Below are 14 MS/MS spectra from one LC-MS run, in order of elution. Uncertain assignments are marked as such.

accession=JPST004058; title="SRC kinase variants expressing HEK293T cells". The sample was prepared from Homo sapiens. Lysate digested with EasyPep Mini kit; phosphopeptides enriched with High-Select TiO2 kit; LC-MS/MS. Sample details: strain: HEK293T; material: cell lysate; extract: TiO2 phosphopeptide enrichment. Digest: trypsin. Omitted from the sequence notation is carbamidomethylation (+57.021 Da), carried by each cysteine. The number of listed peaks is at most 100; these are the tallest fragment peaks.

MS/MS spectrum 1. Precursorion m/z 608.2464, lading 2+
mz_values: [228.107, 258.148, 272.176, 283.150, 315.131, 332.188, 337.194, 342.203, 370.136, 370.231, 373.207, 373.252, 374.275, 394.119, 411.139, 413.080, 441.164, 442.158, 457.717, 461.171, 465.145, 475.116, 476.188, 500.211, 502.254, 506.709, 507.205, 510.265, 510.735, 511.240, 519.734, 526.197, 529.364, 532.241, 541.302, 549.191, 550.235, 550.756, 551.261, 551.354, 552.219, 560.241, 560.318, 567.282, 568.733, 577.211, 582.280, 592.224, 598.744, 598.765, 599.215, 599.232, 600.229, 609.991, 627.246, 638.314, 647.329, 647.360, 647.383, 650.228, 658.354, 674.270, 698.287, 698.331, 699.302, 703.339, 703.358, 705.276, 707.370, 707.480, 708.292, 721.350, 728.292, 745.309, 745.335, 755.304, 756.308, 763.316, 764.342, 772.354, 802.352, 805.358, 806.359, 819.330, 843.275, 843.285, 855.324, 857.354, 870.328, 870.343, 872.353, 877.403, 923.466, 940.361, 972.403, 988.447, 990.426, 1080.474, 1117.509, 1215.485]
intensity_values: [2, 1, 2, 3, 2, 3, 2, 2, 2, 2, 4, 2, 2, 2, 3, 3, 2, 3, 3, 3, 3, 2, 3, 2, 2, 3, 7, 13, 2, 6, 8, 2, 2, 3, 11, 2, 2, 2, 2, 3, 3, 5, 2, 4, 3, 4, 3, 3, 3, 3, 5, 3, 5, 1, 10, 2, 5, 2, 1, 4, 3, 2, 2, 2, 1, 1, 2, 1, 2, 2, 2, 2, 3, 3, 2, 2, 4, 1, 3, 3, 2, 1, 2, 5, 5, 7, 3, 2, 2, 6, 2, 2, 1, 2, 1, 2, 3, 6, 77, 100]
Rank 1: SRS(ph)PS(ph)PAPEK - weak, 45% / S(ph)RSPS(ph)PAPEK - weak, 40%
Too few site-determining ions to place the modification firmly.
Peak labels, taking the likeliest candidate: y2-H2O (258.148) | y3 (373.207) | b3-NH3 (394.119) | b3 (411.139) | y5 (541.302) | b5-H3PO4 (577.211) | p-H2O²⁺ (599.232) | b6-H3PO4 (674.270) | y7-H3PO4 (707.370) | y6 (708.292) | b7-H3PO4 (745.309) | y7 (805.358) | b7 (843.275) | p (1215.485)

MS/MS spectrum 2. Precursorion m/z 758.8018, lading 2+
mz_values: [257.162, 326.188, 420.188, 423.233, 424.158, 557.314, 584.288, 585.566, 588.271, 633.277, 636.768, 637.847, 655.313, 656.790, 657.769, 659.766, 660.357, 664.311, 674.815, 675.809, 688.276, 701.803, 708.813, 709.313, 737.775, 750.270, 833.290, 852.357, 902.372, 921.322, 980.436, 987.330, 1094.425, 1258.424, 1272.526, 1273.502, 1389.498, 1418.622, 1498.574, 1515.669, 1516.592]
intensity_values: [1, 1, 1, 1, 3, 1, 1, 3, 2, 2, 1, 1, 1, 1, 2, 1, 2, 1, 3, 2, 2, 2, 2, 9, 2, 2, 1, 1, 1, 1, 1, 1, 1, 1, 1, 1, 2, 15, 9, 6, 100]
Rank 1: KQS(ph)PGSGGCDMANK - strong, 90%
Elemental formula: C55H94N19O25PS2
Peak labels: b2 (257.162) | b3-H3PO4 (326.188) | b4-H3PO4 (423.233) | b3 (424.158) | b13-H3PO4²⁺ (636.768) | b9-H2O (921.322) | b13-H3PO4 (1272.526) | p (1516.592)

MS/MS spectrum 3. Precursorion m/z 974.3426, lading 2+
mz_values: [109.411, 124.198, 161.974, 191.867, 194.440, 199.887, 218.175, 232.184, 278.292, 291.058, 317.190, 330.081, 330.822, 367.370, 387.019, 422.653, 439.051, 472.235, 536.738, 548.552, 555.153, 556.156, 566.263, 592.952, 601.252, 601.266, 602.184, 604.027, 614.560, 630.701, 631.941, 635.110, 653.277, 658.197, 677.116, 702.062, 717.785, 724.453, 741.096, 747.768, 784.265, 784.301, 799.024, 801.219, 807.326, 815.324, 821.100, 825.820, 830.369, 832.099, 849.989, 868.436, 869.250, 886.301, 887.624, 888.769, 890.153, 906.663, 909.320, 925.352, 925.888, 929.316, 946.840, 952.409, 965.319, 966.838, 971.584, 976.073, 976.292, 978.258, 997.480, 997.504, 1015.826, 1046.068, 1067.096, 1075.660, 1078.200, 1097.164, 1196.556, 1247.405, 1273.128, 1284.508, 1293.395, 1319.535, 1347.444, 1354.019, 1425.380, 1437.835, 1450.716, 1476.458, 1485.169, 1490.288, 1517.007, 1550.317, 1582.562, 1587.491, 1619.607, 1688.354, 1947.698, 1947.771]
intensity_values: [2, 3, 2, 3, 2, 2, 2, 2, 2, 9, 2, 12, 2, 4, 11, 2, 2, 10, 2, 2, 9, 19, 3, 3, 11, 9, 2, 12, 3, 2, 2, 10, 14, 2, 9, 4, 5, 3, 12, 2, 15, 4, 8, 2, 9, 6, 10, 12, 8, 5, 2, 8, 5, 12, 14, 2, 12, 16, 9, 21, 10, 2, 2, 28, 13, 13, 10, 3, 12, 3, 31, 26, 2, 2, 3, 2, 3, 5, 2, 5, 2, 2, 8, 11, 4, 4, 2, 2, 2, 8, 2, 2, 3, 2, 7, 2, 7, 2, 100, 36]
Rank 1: NNTAAETEDDES(ph)DGEDR - weak, 45% / NNTAAET(ph)EDDESDGEDR - very weak, 10%
Too few site-determining ions to place the modification firmly.
Peak labels, taking the likeliest candidate: b6 (601.252) | y7-H2O (869.250) | p-H3PO4²⁺ (925.352) | p-H2O²⁺ (965.319) | y11 (1347.444) | y12 (1476.458)

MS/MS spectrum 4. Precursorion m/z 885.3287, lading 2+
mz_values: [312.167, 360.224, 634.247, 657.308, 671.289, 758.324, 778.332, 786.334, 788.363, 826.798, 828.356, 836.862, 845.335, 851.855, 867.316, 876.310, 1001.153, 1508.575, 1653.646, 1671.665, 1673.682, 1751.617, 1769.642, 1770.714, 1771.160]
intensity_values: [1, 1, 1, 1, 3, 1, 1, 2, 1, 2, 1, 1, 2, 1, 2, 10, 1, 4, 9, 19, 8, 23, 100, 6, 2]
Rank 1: CTS(ph)PRSSDT(ph)EENVK - weak, 55% / CTS(ph)PRSS(ph)DTEENVK - very weak, 10% / CTSPRS(ph)SDT(ph)EENVK - very weak, 10% / CTSPRSS(ph)DT(ph)EENVK - very weak, 5%
Too few site-determining ions to place the modification firmly.
Peak labels, taking the likeliest candidate: y3 (360.224) | y11²⁺ (671.289) | b7-H3PO4 (758.324) | p-H2O²⁺ (876.310) | y12 (1508.575) | p (1769.642)

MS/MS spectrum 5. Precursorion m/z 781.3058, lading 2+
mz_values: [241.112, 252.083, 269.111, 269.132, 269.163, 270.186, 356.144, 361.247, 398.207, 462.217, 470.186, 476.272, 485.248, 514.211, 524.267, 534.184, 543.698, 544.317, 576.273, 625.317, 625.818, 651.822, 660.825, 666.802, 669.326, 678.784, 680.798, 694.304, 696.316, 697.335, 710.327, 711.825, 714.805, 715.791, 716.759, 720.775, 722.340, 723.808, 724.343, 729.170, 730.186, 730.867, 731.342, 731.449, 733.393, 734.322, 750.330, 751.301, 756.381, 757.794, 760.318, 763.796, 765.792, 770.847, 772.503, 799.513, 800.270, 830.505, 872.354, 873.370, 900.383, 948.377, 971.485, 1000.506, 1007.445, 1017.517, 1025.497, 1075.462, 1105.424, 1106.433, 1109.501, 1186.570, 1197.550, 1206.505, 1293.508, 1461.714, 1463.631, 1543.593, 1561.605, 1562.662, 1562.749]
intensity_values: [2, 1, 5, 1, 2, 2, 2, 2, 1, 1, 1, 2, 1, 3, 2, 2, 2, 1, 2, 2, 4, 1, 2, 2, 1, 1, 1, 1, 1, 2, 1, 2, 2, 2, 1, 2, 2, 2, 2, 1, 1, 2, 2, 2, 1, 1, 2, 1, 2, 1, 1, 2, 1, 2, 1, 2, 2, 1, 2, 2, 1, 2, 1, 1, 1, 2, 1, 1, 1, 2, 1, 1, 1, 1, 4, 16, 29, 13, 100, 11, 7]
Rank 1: MHSTGTGS(ph)SCDLTK - very weak, 35% / MHSTGTGSS(ph)CDLTK - very weak, 35% / MHSTGT(ph)GSSCDLTK - very weak, 20%
Too few site-determining ions to place the modification firmly.
Peak labels, taking the likeliest candidate: a2 (241.112) | b2 (269.111) | b3 (356.144) | y3 (361.247) | y4 (476.272) | b5 (514.211) | y13-H3PO4²⁺ (666.802) | y13²⁺ (715.791) | y10-H3PO4 (1007.445) | y10 (1105.424) | y12 (1293.508) | p (1561.605)

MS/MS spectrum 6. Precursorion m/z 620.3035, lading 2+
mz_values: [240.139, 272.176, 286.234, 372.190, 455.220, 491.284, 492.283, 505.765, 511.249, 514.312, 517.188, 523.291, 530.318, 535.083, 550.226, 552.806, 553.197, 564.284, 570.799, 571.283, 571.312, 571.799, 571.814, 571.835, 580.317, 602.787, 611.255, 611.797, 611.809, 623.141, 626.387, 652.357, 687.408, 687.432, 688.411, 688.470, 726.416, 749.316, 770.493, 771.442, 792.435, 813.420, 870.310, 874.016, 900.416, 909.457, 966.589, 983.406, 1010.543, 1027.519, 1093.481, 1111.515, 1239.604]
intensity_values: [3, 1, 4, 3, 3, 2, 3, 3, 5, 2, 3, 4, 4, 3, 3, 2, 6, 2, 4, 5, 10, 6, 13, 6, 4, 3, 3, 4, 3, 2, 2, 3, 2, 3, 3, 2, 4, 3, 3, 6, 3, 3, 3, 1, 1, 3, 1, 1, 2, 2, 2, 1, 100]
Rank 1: GGEKT(ph)PVSGSLK - strong, 90%
Elemental formula: C49H87N14O21P
Peak labels: b4 (372.190) | b5-H3PO4 (455.220) | y5 (491.284) | b5 (553.197) | p-H3PO4²⁺ (571.312) | p-H3PO4²⁺+i (571.814) | p-NH3²⁺ (611.797) | y7 (687.408) | b7 (749.316) | b11 (1093.481)

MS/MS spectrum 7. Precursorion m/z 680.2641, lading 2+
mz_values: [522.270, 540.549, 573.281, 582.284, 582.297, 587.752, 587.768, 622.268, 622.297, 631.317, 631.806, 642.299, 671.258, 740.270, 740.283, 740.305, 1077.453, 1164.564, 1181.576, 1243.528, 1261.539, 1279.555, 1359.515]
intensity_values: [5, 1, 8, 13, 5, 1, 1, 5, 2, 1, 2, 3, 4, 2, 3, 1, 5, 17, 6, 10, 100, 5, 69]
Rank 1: SPYS(ph)RS(ph)PYSR - weak, 40% / SPY(ph)SRS(ph)PYSR - weak, 40%
Too few site-determining ions to place the modification firmly.
Peak labels, taking the likeliest candidate: y4 (522.270) | b5-H3PO4 (573.281) | y9-H3PO4²⁺ (587.752) | b5 (671.258) | b6-H3PO4 (740.283) | y8-H3PO4 (1077.453) | p (1359.515)

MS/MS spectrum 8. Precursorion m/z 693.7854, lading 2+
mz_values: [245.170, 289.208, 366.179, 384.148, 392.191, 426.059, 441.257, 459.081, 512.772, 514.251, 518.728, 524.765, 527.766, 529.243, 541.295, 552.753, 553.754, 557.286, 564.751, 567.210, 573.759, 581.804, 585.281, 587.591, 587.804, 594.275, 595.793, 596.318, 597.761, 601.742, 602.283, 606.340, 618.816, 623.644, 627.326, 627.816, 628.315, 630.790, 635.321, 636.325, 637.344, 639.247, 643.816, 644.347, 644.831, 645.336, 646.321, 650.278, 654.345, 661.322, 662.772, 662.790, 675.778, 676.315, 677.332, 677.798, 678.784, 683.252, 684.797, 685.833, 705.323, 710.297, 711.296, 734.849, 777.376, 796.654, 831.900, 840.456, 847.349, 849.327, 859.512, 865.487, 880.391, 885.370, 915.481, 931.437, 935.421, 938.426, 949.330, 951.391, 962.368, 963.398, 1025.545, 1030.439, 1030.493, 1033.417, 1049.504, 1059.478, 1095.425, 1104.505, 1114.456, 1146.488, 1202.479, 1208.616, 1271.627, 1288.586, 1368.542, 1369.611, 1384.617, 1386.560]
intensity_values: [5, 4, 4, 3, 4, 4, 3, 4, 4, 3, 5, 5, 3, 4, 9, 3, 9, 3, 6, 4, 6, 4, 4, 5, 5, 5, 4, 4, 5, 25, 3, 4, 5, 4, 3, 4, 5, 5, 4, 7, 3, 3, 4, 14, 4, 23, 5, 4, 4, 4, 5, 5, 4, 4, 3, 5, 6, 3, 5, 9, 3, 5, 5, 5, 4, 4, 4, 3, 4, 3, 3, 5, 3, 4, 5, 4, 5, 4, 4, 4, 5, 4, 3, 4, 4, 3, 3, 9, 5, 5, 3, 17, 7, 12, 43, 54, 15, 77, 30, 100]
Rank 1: SPPS(ph)PHPS(ph)PPAR - strong, 90%
Elemental formula: C54H85N17O22P2
Peak labels: y10-H3PO4²⁺ (552.753) | b6-H3PO4 (585.281) | y10²⁺ (601.742) | y6-H3PO4 (606.340) | b6 (683.252) | y8-H3PO4 (840.456) | b8-H3PO4 (849.327) | y8 (938.426) | y10-H3PO4 (1104.505) | y10 (1202.479) | p (1386.560)

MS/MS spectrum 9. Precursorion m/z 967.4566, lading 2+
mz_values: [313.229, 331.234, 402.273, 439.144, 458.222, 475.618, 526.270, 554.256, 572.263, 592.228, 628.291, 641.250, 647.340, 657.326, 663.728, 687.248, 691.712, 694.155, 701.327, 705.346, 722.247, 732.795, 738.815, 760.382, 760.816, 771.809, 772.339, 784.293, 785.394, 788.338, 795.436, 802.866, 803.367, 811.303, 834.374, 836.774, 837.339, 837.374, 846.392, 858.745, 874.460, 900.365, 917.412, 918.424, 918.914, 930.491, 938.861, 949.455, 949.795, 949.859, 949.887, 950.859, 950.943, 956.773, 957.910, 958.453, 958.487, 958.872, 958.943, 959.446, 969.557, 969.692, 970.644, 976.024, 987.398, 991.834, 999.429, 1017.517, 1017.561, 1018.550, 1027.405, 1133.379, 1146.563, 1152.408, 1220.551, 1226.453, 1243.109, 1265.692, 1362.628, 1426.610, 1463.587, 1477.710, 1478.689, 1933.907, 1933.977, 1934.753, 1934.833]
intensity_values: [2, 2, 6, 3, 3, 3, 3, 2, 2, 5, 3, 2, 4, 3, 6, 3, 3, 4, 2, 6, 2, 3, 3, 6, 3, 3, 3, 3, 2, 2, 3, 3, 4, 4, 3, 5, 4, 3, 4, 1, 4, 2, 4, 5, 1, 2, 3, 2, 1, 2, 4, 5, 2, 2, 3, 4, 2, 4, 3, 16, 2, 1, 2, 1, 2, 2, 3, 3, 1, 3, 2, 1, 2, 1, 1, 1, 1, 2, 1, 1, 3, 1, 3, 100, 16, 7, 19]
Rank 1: ELSQNTDESGLNDEAIAK - strong, 90%
Elemental formula: C78H128N22O35
Peak labels: y3 (331.234) | y4 (402.273) | b4 (458.222) | b5-H2O (554.256) | b5 (572.263) | y7 (760.382) | b7 (788.338) | y15²⁺ (802.866) | y15²⁺+i (803.367) | y16-H2O²⁺ (837.374) | y16²⁺ (846.392) | b8-NH3 (900.365) | y9 (930.491) | p-H2O²⁺ (958.453) | p-NH3²⁺ (958.943) | b9-NH3 (987.398) | y10 (1017.517) | y11 (1146.563) | y13 (1362.628)

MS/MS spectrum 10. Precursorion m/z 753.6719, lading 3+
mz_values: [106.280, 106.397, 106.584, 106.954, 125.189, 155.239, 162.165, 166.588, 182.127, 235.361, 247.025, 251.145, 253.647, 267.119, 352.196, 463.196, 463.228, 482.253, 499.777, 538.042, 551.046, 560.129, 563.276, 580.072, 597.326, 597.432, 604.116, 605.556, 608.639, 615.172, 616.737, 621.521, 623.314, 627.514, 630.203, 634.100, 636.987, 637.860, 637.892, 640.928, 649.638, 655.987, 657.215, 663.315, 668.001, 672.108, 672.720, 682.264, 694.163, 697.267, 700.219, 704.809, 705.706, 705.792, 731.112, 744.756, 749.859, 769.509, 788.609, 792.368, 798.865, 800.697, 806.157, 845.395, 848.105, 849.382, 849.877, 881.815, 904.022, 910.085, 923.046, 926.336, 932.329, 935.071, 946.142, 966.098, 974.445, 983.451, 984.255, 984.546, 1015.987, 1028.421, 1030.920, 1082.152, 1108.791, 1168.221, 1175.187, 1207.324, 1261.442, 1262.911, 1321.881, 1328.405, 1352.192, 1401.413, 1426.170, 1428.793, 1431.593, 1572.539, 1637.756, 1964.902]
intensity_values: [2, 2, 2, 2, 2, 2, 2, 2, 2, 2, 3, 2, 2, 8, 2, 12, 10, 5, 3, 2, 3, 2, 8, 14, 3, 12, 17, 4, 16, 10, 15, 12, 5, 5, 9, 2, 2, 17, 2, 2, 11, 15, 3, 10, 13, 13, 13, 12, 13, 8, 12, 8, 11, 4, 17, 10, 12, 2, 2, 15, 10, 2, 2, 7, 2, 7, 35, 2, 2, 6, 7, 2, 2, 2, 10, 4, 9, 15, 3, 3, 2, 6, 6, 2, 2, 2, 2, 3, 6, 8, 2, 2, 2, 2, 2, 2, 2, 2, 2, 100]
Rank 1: YMPAVTSTPTVNQHETSTS(ph)K - very weak, 30% / YMPAVTSTPTVNQHETS(ph)TSK - very weak, 25% / YMPAVTSTPTVNQHET(ph)STSK - very weak, 15% / YMPAVTSTPTVNQHETST(ph)SK - very weak, 10%
Too few site-determining ions to place the modification firmly.
Peak labels, taking the likeliest candidate: a2 (267.119) | b4 (463.196) | b6 (663.315) | y12²⁺ (704.809) | y14-H3PO4²⁺ (749.859) | y15²⁺ (849.382) | y18-NH3²⁺ (974.445) | y18 (1964.902)

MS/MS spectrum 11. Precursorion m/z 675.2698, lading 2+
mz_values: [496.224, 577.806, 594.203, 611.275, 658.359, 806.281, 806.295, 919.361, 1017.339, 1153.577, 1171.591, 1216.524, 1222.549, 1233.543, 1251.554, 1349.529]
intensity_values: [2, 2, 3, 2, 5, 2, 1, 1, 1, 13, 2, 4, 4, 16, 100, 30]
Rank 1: S(ph)SRGGS(ph)PDLWK - weak, 45% / SS(ph)RGGS(ph)PDLWK - very weak, 35% / S(ph)S(ph)RGGSPDLWK - very weak, 5%
Too few site-determining ions to place the modification firmly.
Peak labels, taking the likeliest candidate: b6-H3PO4 (594.203) | y5 (658.359) | b8-H3PO4 (806.281) | b9-H3PO4 (919.361) | b9 (1017.339) | p (1349.529)

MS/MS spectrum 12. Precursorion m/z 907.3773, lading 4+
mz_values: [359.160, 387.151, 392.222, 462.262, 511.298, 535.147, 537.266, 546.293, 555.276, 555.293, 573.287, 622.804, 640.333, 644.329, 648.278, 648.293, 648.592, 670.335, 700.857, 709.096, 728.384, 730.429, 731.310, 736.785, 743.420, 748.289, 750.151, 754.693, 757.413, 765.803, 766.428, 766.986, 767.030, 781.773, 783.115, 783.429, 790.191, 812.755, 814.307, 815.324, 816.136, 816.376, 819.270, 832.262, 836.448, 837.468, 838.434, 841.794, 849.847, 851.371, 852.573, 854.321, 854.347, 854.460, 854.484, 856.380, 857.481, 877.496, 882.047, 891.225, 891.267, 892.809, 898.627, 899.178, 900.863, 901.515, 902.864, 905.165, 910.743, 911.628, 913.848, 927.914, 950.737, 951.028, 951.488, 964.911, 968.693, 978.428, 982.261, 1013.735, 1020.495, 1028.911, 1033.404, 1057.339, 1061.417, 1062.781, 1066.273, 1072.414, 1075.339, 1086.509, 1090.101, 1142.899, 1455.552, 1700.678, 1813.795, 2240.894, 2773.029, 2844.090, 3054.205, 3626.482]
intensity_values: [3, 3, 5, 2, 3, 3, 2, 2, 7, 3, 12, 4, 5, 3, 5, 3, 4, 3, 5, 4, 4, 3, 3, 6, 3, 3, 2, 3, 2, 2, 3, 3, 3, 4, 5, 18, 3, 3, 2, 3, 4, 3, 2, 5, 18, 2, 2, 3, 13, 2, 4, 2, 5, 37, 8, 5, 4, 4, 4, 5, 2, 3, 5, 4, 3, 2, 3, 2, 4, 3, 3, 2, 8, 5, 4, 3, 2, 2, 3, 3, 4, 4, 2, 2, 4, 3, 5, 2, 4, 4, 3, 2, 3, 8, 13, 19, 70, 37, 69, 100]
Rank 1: TLETQPLAPDCCPSDQDPAPAHPS(ph)PHAS(ph)PMNK - strong, 90%
Elemental formula: C145H226N42O57P2S3
Peak labels: b5-H2O (555.276) | b5 (573.287) | b6 (670.335) | y13²⁺ (765.803) | b7 (783.429) | b8-H2O (836.448) | y15²⁺ (849.847) | y22³⁺ (854.321) | b8 (854.460) | p-H2O⁴⁺ (902.864) | y18²⁺ (1028.911) | y28³⁺ (1061.417) | y19²⁺ (1072.414) | b16 (1813.795) | y20 (2240.894) | y24 (2773.029) | y25 (2844.090) | y27 (3054.205) | p (3626.482)

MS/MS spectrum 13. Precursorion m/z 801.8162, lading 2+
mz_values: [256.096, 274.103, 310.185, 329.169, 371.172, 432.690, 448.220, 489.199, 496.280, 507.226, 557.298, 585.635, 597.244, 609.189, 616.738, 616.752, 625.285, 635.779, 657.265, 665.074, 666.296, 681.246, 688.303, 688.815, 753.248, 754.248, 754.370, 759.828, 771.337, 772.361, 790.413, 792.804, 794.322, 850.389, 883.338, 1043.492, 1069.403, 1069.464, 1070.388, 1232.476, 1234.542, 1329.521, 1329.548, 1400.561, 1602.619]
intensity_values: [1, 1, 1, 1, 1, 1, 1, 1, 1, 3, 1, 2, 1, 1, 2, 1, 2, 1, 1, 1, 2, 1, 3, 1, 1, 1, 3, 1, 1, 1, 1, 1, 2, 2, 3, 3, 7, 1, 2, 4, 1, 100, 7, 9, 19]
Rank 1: DSAPYGEY(ph)GSWYK - weak, 50% / DSAPYGEYGSWY(ph)K - weak, 40%
Too few site-determining ions to place the modification firmly.
Peak labels, taking the likeliest candidate: b3-H2O (256.096) | b3 (274.103) | y9²⁺ (616.738) | p-H2O²⁺ (792.804) | y6 (883.338) | y8 (1069.403) | y9 (1232.476) | y10 (1329.521) | y11 (1400.561) | p (1602.619)

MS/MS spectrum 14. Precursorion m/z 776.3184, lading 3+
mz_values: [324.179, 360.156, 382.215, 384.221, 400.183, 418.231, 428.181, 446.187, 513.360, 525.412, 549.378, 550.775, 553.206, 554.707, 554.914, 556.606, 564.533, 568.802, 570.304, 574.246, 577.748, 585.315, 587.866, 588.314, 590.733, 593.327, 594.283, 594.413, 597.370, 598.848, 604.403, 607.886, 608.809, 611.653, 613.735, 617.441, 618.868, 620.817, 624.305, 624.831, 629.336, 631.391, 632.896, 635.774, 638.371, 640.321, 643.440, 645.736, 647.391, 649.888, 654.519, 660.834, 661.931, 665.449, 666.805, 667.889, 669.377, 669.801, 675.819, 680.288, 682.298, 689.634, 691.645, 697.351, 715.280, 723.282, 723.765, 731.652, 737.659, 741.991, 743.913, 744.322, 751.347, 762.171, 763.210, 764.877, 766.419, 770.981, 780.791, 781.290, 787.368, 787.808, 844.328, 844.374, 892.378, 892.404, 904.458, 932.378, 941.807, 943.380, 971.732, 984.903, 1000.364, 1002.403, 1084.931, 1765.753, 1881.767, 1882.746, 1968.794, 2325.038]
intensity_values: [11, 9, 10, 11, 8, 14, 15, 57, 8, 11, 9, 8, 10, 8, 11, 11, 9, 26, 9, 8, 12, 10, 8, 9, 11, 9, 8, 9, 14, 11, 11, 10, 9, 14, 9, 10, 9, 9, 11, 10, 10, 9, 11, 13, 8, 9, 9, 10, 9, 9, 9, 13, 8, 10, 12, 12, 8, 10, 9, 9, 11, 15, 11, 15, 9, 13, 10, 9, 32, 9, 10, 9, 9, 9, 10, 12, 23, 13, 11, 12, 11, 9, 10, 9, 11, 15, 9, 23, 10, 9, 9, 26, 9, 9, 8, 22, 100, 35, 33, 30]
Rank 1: GTEASPPQNNS(ph)GSSS(ph)PVFTFR - very weak, 35% / GTEASPPQNNSGSS(ph)S(ph)PVFTFR - very weak, 25% / GTEASPPQNNSGS(ph)SS(ph)PVFTFR - very weak, 20%
Too few site-determining ions to place the modification firmly.
Peak labels, taking the likeliest candidate: y7-H3PO4²⁺ (418.231) | b5-H2O (428.181) | b5 (446.187) | y4 (570.304) | y10-NH3²⁺ (574.246) | y5 (669.377) | y12²⁺ (723.282) | y6 (766.419) | y14²⁺ (844.328) | y16-H3PO4²⁺ (892.404) | y16-H2O²⁺ (932.378) | y17²⁺ (984.903) | y19²⁺ (1084.931) | y16 (1881.767) | y17 (1968.794)